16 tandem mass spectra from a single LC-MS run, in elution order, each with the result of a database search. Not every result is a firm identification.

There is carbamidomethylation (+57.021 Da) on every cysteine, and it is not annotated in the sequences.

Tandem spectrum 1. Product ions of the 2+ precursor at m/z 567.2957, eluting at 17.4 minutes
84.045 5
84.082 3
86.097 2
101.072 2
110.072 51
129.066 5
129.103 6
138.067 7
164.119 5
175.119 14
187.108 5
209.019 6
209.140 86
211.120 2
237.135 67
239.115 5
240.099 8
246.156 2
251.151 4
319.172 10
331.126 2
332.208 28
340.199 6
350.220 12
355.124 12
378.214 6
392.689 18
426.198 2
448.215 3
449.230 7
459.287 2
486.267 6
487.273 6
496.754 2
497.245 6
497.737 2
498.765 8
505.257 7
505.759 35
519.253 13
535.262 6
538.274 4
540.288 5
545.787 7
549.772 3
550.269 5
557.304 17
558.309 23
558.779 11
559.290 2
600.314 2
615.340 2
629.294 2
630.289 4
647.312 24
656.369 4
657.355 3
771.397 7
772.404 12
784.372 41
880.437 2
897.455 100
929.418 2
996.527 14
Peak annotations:
- y1 +R, 175.119
- y3 +SG, 319.172
- y4 +E, 448.215
- y5 +A, 519.253
- y6 +Q, 647.312
- y7 +H, 784.372
- y7^2, 392.689
- y8 +L, 897.455
- y8^2, 449.230
- y9 +V, 996.527
- y9^2, 498.765
- b2 +HV, 237.135
- b3 +L, 350.220
- b4 +H, 487.273
- b5 +Q, 615.340
- y6-NH3, 630.289
- b3-H2O, 332.208
- a2, 209.140
- parent-NH3^2, 558.779
- internal-LH, 251.151
- imm. E-H2O, 84.045
- imm. L/I, 86.097
- imm. Q, 101.072
- imm. H, 110.072
Candidates:
  HVLHQAESGR	high
Intensity explained: 68%
Cleavages seen: 8 of 9

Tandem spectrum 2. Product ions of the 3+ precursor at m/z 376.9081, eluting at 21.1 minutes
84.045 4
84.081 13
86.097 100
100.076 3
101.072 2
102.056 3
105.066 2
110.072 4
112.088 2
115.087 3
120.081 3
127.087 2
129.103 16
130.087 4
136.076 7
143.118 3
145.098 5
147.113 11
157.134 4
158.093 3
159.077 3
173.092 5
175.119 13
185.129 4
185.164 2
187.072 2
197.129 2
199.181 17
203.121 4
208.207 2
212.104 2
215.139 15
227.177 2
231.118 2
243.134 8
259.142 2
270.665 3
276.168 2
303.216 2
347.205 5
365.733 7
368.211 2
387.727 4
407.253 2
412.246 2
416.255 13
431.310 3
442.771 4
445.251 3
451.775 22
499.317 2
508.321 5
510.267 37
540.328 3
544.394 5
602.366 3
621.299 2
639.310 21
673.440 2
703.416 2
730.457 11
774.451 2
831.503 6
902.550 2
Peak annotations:
- y1 +K, 147.113
- y2 +R, 303.216
- y3 +K, 431.310
- y4 +L, 544.394
- y5 +E, 673.440
- y6 +G, 730.457
- y6^2, 365.733
- y7 +T, 831.503
- y7^2, 416.255
- y8 +A, 902.550
- y8^2, 451.775
- y9^2 +I, 508.321
- b2 +II, 227.177
- y1-H2O, 129.103
- y1-NH3, 130.087
- y7-H2O^2, 407.253
- y8-H2O^2, 442.771
- y9-H2O^2, 499.317
- a2, 199.181
- internal-AT-CO, 145.098
- internal-IA-CO, 157.134
- internal-TG, 159.077
- internal-AT, 173.092
- internal-IA, 185.129
- internal-GE, 187.072
- internal-EL-CO, 215.139
- internal-EL, 243.134
- imm. E-H2O, 84.045
- imm. K-NH3, 84.081
- imm. L/I, 86.097
- imm. E, 102.056
- imm. R-NH3, 112.088
Candidates:
  IIATGELKRK	high
Intensity explained: 67%
Cleavages seen: 9 of 9

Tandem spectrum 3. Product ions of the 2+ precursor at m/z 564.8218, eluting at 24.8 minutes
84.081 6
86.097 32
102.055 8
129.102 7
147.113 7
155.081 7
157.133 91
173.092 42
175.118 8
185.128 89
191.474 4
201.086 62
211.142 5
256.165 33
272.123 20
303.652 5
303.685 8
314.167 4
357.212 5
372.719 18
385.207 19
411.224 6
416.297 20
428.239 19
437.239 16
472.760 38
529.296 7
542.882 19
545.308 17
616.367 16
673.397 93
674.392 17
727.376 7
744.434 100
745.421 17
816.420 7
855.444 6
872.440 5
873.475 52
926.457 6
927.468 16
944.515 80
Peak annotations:
- y1 +K, 147.113
- y3 +IR, 416.297
- y6 +GAE, 673.397
- y7 +A, 744.434
- y7^2, 372.719
- y8 +E, 873.475
- y8^2, 437.239
- y9 +A, 944.515
- y9^2, 472.760
- y10^2 +L, 529.296
- b2 +AL, 185.128
- b3 +A, 256.165
- b4 +E, 385.207
- y1-H2O, 129.102
- y8-H2O^2, 428.239
- a2, 157.133
- a4, 357.212
- internal-AE-CO, 173.092
- internal-AE, 201.086
- internal-AEA, 272.123
- imm. K-NH3, 84.081
- imm. L/I, 86.097
- imm. E, 102.055
Candidates:
  ALAEAGAEIRK	high
Intensity explained: 83%
Cleavages seen: 7 of 10

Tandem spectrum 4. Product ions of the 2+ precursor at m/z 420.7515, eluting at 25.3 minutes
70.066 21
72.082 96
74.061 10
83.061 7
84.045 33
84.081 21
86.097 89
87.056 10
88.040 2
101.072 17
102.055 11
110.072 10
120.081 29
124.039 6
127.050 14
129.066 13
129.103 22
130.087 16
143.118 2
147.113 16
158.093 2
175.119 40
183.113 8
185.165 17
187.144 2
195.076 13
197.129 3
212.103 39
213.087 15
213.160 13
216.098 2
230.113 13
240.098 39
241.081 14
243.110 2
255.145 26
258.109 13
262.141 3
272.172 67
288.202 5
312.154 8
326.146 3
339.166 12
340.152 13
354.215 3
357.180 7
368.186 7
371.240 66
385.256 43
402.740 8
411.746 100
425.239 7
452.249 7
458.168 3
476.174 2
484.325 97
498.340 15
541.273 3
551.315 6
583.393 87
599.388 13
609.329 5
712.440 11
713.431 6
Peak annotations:
- y1 +R, 175.119
- y2 +P, 272.172
- y3 +V, 371.240
- y4 +I, 484.325
- y5 +V, 583.393
- y6 +E, 712.440
- b2 +QE, 258.109
- b3 +V, 357.180
- y1-NH3, 158.093
- y2-NH3, 255.145
- y3-NH3, 354.215
- b2-H2O, 240.098
- b2-NH3, 241.081
- b3-H2O, 339.166
- b3-NH3, 340.152
- b4-H2O, 452.249
- b5-H2O, 551.315
- a1, 101.072
- a2, 230.113
- parent-H2O^2, 411.746
- internal-VI-CO, 185.165
- internal-VP, 197.129
- internal-VI, 213.160
- imm. P, 70.066
- imm. V, 72.082
- imm. E-H2O, 84.045
- imm. L/I, 86.097
- imm. E, 102.055
Candidates:
  QEVIVPR	high
Intensity explained: 70%
Cleavages seen: 6 of 6
Looks chimeric with: AGNTLPIR, 2+, precursor 421.25. Ions: b2 129.066, b3 243.110, y2 288.202, y3 385.256, y4 498.340, y5 599.388, y6 713.431

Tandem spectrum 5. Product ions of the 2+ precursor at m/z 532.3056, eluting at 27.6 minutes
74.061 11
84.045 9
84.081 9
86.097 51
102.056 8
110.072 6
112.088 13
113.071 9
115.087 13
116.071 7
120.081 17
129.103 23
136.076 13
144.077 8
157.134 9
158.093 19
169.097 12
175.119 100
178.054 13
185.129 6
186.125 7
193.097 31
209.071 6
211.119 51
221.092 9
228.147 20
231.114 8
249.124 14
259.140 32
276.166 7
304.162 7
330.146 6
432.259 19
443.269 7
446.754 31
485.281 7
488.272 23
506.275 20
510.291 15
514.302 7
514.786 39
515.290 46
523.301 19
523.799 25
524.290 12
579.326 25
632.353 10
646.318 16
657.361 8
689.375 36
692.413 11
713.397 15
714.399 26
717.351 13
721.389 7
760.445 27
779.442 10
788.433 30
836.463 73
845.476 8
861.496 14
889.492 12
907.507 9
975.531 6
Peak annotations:
- y1 +R, 175.119
- y2 +T, 276.166
- y4 +GV, 432.259
- y5 +F, 579.326
- y6 +L, 692.413
- y7 +S, 779.442
- y8 +G, 836.463
- b2 +AR, 228.147
- b5 +GSL, 485.281
- b6 +F, 632.353
- b7 +G, 689.375
- b8 +V, 788.433
- b9 +T, 889.492
- y1-NH3, 158.093
- y2-NH3, 259.140
- y9-NH3, 975.531
- y9-NH3^2, 488.272
- b2-NH3, 211.119
- a8, 760.445
- a9, 861.496
- parent-H2O^2, 523.301
- imm. T, 74.061
- imm. L/I, 86.097
- imm. R-NH3, 112.088
- imm. F, 120.081
- parent-H2O^2 M+1, 523.799
Candidates:
  ARGSLFGVTR	high
Intensity explained: 57%
Cleavages seen: 8 of 9
Source protein: Glycerol kinase (glpK, A0A118HNT3)
Position in protein: 359-368

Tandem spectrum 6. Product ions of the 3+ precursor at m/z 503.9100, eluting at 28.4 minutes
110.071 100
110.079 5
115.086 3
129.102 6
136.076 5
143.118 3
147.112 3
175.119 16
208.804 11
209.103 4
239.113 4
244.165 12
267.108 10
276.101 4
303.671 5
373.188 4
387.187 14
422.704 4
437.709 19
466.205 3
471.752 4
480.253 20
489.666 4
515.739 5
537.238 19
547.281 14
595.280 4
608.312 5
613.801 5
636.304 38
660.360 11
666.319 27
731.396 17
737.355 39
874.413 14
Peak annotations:
- y1 +R, 175.119
- y4 +AYA, 480.253
- y5 +D, 595.280
- y6 +A, 666.319
- y7 +A, 737.355
- y8 +H, 874.413
- y8^2, 437.709
- b2 +HE, 267.108
- b4 +QA, 466.205
- b5 +A, 537.238
- b6 +V, 636.304
- b7^2 +H, 387.187
- b8^2 +A, 422.704
- b10^2 +AD, 515.739
- y12-NH3^2, 613.801
- a2, 239.113
- a6, 608.312
- internal-HA, 209.103
- imm. H, 110.071
- imm. Y, 136.076
Candidates:
  HEQAAVHAADAYAR	high
Intensity explained: 77%
Cleavages seen: 9 of 13

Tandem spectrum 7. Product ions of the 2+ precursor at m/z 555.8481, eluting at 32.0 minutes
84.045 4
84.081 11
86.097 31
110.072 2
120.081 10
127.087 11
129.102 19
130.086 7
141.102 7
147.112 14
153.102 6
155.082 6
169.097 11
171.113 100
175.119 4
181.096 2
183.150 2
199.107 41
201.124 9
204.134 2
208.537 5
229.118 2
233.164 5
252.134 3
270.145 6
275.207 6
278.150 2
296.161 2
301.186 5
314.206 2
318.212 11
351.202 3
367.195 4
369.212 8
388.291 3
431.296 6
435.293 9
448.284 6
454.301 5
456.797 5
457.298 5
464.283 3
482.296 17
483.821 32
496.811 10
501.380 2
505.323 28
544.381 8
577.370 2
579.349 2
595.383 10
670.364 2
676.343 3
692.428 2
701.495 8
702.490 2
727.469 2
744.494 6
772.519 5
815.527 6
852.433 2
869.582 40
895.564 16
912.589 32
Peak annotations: no ion series assigned
Candidates: no reliable match

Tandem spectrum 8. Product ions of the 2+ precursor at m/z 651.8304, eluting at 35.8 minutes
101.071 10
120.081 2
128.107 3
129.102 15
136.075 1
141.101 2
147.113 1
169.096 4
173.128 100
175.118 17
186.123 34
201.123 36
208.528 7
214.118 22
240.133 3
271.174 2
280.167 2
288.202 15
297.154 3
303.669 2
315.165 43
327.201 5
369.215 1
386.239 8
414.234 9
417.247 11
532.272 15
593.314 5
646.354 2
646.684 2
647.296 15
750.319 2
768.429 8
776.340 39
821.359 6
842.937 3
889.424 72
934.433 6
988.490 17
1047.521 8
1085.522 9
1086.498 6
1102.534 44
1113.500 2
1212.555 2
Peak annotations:
- y1 +R, 175.118
- y2 +I, 288.202
- y3 +E, 417.247
- y4 +D, 532.272
- y5 +D, 647.296
- y6 +E, 776.340
- y7 +L, 889.424
- y8 +V, 988.490
- y9 +N, 1102.534
- b2 +TV, 201.123
- b3 +N, 315.165
- b4 +V, 414.234
- y2-NH3, 271.174
- b3-H2O, 297.154
- a2, 173.128
- a4, 386.239
- internal-VN-CO, 186.123
- internal-VN, 214.118
- internal-NVL, 327.201
Candidates:
  TVNVLEDDEIR	high
Intensity explained: 81%
Cleavages seen: 9 of 10

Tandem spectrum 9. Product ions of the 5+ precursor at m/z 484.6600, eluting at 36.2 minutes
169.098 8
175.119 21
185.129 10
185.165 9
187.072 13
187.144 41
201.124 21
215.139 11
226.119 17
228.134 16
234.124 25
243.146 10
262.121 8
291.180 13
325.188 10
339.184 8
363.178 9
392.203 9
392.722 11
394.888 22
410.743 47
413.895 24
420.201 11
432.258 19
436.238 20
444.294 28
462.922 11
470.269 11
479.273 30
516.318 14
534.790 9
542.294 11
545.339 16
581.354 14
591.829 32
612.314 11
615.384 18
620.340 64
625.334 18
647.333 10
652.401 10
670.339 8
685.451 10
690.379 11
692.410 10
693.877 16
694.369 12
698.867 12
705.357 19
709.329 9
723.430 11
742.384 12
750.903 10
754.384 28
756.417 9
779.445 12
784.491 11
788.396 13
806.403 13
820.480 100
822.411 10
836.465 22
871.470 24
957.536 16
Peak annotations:
- y1 +R, 175.119
- y4 +GVL, 444.294
- y5 +H, 581.354
- y5^2, 291.180
- y7 +AA, 723.430
- y8 +P, 820.480
- y8^2, 410.743
- y9 +H, 957.536
- y9^2, 479.273
- y11^2 +PQ, 591.829
- y11^3, 394.888
- y12^2 +G, 620.340
- y12^3, 413.895
- y13^2 +F, 693.877
- y13^3, 462.922
- y14^2 +N, 750.903
- b2 +AD, 187.072
- b5 +IKN, 542.294
- b6 +Y, 705.357
- b7 +T, 806.403
- y10-NH3^2, 534.790
- y14-NH3^2, 742.384
- b7-H2O, 788.396
- internal-PA, 169.098
- internal-TL-CO, 187.144
- internal-TL, 215.139
- internal-PQ, 226.119
- internal-LN, 228.134
- internal-NF-CO, 234.124
- internal-KN, 243.146
- internal-NF, 262.121
- internal-PQH, 363.178
- internal-GPQH, 420.201
Candidates:
  ADIKNYTLNFGPQHPAAHGVLR	high
Intensity explained: 63%
Cleavages seen: 14 of 21
Source protein: NADH-quinone oxidoreductase subunit D (nuoD, A0A102L5Y5)
Position in protein: 2-23
Looks chimeric with: MGSFLSVAR, 2+, precursor 484.26. Ions: y4 432.258, y5 545.339, y6 692.410, y7 779.445, y8 836.465

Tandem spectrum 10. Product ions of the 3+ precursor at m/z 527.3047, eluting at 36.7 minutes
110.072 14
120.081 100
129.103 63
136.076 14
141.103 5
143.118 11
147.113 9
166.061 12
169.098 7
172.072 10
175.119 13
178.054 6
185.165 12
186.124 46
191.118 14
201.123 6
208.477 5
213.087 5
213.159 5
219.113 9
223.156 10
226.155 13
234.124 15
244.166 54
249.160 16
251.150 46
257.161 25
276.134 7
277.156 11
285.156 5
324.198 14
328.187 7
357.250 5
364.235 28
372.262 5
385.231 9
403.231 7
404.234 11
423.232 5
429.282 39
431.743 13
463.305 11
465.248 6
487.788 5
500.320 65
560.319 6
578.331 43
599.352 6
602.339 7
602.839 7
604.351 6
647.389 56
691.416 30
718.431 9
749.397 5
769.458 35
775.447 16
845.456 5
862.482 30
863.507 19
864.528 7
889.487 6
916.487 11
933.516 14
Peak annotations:
- y1 +K, 147.113
- y2 +P, 244.166
- y3 +K, 372.262
- y4 +G, 429.282
- y5 +A, 500.320
- y6 +F, 647.389
- y6^2, 324.198
- y7 +A, 718.431
- y8 +G, 775.447
- y9 +N, 889.487
- b2 +LH, 251.150
- b3 +L, 364.235
- b4 +V, 463.305
- b5 +D, 578.331
- b6 +L, 691.416
- b7^2 +N, 403.231
- b8 +G, 862.482
- b8^2, 431.743
- b9 +A, 933.516
- y1-H2O, 129.103
- y2-H2O, 226.155
- b5-H2O, 560.319
- b8-NH3, 845.456
- b8-NH3^2, 423.232
- b9-NH3, 916.487
- a2, 223.156
- internal-NG, 172.072
- internal-LV-CO, 185.165
- internal-GK, 186.124
- internal-AF-CO, 191.118
- internal-LV, 213.159
- internal-AF, 219.113
- internal-AGK, 257.161
- internal-GAF, 276.134
- internal-LNG, 285.156
- internal-LVD, 328.187
- internal-HLVD, 465.248
- imm. H, 110.072
- imm. F, 120.081
Candidates:
  LHLVDLNGAFAGKPK	high
Intensity explained: 78%
Cleavages seen: 13 of 14

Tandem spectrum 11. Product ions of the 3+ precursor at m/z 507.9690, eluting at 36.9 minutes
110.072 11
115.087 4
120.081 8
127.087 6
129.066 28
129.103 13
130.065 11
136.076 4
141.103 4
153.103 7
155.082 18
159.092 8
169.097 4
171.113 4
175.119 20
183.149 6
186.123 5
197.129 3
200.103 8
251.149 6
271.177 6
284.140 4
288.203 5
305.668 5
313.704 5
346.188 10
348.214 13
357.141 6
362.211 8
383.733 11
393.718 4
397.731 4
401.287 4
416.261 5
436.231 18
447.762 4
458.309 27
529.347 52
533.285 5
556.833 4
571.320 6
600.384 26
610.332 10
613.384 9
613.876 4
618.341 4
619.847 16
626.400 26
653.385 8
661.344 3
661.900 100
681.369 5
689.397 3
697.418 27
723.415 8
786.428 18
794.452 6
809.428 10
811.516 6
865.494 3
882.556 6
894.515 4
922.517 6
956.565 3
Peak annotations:
- y1 +R, 175.119
- y2 +L, 288.203
- y3 +I, 401.287
- y4 +G, 458.309
- y5 +A, 529.347
- y6 +A, 600.384
- y10^2, 556.833
- y12^2 +PL, 661.900
- y13^2 +A, 697.418
- b2 +GA, 129.066
- b3 +A, 200.103
- b8, 809.428
- b9 +L, 922.517
- y2-NH3, 271.177
- y12-NH3^2, 653.385
- a9, 894.515
- internal-AP-CO, 141.103
- internal-AP, 169.097
- internal-GI, 171.113
- internal-PLREN, 610.332
- internal-PLRENL, 723.415
Candidates:
  GAAPLRENLAAGILR	high
Intensity explained: 52%
Cleavages seen: 10 of 14
Looks chimeric with: HLGQPWAPGSDAGKPLAGLR, 4+, precursor 507.78. Ions: b2 251.149, y4 416.261, b4 436.231, b5 533.285, y6 626.400, y8 811.516, y9 882.556

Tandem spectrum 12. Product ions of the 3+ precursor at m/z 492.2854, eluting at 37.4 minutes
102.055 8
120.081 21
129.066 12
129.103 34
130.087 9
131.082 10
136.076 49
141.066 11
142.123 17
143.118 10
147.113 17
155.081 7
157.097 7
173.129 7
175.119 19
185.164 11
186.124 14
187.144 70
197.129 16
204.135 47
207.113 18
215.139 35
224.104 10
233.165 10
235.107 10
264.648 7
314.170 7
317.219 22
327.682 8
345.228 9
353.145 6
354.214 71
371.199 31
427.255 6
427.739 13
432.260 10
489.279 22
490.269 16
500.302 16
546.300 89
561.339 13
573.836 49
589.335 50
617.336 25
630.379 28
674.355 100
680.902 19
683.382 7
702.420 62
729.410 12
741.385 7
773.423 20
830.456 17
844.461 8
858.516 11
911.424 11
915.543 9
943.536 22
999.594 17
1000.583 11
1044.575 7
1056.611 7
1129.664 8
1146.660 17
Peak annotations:
- y1 +R, 175.119
- y3 +GL, 345.228
- y4 +S, 432.260
- y5 +G, 489.279
- y6 +G, 546.300
- y7 +A, 617.336
- y8 +G, 674.355
- y9 +V, 773.423
- b4, 490.269
- b5 +V, 589.335
- b6 +I, 702.420
- b8 +VG, 858.516
- y6-H2O^2, 264.648
- a5, 561.339
- internal-DVV, 314.170
- internal-DVVI, 427.255
- imm. F, 120.081
Candidates:
  KFDVVIVGAGGSGLR	high
Intensity explained: 36%
Cleavages seen: 10 of 14

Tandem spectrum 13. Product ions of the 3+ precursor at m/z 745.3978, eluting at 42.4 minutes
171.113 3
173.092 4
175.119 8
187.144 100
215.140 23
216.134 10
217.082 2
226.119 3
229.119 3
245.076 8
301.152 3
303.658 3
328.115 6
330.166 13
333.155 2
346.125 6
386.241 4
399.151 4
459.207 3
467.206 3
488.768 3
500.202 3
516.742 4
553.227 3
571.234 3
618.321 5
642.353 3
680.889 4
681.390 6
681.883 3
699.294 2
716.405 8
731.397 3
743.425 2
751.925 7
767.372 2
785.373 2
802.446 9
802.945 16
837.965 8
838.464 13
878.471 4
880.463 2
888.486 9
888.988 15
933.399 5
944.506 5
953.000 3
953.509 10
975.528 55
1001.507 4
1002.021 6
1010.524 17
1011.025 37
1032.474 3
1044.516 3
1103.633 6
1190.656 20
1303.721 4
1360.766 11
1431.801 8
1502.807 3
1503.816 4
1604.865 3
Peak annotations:
- y1 +R, 175.119
- y5, 618.321
- y6 +L, 731.397
- y7 +F, 878.471
- y8 +P, 975.528
- y9 +K, 1103.633
- y10 +S, 1190.656
- y11 +I, 1303.721
- y12 +G, 1360.766
- y12^2, 680.889
- y13 +A, 1431.801
- y13^2, 716.405
- y14^2 +A, 751.925
- y15^2 +T, 802.446
- y16^2 +A, 837.965
- y17^2 +T, 888.486
- y18^2 +E, 953.000
- y19^2 +D, 1010.524
- b2 +TL, 215.140
- b3 +D, 330.166
- b4 +E, 459.207
- b11, 1044.516
- y5-NH3^2, 301.152
- y18-NH3^2, 944.506
- y19-H2O^2, 1001.507
- y19-NH3^2, 1002.021
- b8-H2O, 785.373
- a2, 187.144
- internal-GI, 171.113
- internal-TA, 173.092
- internal-SK, 216.134
- internal-DE-CO, 217.082
- internal-LD, 229.119
- internal-DE, 245.076
- internal-DET-H2O, 328.115
- internal-DET, 346.125
- internal-GISK, 386.241
- y12^2 M+1, 681.390
- y15^2 M+1, 802.945
- y16^2 M+1, 838.464
- y17^2 M+1, 888.988
- y19^2 M+1, 1011.025
Candidates:
  TLDETATAAGISKPFLSQVER	high
Intensity explained: 87%
Cleavages seen: 16 of 20

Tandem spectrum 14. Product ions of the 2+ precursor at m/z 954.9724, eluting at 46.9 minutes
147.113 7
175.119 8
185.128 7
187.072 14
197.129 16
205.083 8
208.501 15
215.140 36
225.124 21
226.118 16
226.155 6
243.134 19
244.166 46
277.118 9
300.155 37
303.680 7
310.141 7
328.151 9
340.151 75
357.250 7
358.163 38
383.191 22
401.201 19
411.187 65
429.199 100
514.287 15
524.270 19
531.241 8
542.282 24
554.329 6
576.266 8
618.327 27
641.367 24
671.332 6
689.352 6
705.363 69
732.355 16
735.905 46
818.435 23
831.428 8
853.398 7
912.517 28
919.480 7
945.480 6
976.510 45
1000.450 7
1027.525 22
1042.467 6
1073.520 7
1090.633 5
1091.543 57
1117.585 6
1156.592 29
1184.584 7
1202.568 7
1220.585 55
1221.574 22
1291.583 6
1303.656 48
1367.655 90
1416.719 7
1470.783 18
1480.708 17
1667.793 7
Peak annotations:
- y1 +K, 147.113
- y2 +P, 244.166
- y3 +L, 357.250
- y6 +GGM[Oxidation], 618.327
- y7 +S, 705.363
- y8 +I, 818.435
- y9 +T, 919.480
- y10 +G, 976.510
- y11 +D, 1091.543
- y12 +E, 1220.585
- y13 +F, 1367.655
- b2 +EI, 243.134
- b3 +D, 358.163
- b4 +A, 429.199
- b5 +L, 542.282
- b6 +F, 689.352
- y2-H2O, 226.155
- y6-CH4SO, 554.329
- y7-CH4SO, 641.367
- y10-CH4SO, 912.517
- y11-H2O, 1073.520
- y12-CH4SO, 1156.592
- y12-H2O, 1202.568
- y13-CH4SO, 1303.656
- y14-NH3^2, 732.355
- b2-H2O, 225.124
- b3-H2O, 340.151
- b4-H2O, 411.187
- b5-H2O, 524.270
- b6-H2O, 671.332
- a2, 215.140
- a4, 401.201
- a5, 514.287
- internal-AL, 185.128
- internal-DA, 187.072
- internal-FE, 277.118
- internal-IDA, 300.155
Candidates:
  EIDALFEDGTISGGM[Oxidation]LPK	high
Intensity explained: 78%
Cleavages seen: 14 of 17

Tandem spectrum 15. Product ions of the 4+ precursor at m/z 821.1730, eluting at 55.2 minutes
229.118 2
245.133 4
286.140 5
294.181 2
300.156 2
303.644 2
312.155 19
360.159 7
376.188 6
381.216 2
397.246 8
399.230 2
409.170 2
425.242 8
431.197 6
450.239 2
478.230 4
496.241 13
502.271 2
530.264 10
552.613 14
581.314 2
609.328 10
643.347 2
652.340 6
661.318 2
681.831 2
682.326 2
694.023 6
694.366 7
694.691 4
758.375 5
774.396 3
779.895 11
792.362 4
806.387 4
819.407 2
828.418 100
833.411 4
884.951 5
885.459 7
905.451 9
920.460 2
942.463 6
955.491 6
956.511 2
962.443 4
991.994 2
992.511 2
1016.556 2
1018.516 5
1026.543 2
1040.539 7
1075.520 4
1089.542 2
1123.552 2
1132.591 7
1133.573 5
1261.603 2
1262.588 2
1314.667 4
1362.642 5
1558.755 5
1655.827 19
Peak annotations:
- y7, 833.411
- y8 +E, 962.443
- y9 +L, 1075.520
- y11 +GE, 1261.603
- y12 +T, 1362.642
- y12^2, 681.831
- y14 +PV, 1558.755
- y14^2, 779.895
- y15 +P, 1655.827
- y15^2, 828.418
- y15^3, 552.613
- y16^2 +I, 884.951
- y17^2 +D, 942.463
- y18^2 +V, 991.994
- y19^2 +P, 1040.539
- y19^3, 694.023
- y21^2 +PS, 1132.591
- b2 +ML, 245.133
- b3 +D, 360.159
- b4 +A, 431.197
- b5 +V, 530.264
- b6 +I, 643.347
- b7 +D, 758.375
- b8 +F, 905.451
- b9 +L, 1018.516
- y15-H2O^2, 819.407
- y21-H2O^2, 1123.552
- a5, 502.271
- internal-LD, 229.118
- internal-DAV, 286.140
- internal-PPV, 294.181
- internal-LDA, 300.156
- internal-PVD, 312.155
- internal-IDF, 376.188
- internal-PSPV, 381.216
- internal-PVDI, 425.242
- internal-PSPVD, 496.241
- internal-PSPVDI, 609.328
- y16^2 M+1, 885.459
Candidates:
  MLDAVIDFLPSPVDIPPVTGELENGEKTER	high
Intensity explained: 80%
Cleavages seen: 19 of 29
Source protein: Elongation factor G (fusA, A0A0J5VT33)
Position in protein: 278-307

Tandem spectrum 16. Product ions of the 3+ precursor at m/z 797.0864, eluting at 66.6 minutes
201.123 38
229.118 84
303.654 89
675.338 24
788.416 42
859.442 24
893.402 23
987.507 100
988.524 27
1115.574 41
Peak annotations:
- y6, 675.338
- y7 +L, 788.416
- y8 +A, 859.442
- y10 +GA, 987.507
- y11 +Q, 1115.574
- b2 +DL, 229.118
- a2, 201.123
Candidates:
  DLLSANAEIFTVQGAALNEVASR	low

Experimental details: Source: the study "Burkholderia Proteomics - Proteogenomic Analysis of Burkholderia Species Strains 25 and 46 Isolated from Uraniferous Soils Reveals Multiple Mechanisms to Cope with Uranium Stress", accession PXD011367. Sample source (organism): Burkholderia sp. H5.7(2011). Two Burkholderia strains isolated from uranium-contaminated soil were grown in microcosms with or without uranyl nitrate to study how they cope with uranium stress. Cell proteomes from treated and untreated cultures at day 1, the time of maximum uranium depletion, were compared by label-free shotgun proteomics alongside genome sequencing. Sample conditions: strain: SRS-46; genome: SAMN08567954; material: cells; treatment: untreated (no uranium); dose: 0 µM uranium; time: 1 day; medium: 4 M medium with 0.04% yeast extract. The digesting enzyme was trypsin. Which instrument? Q Exactive.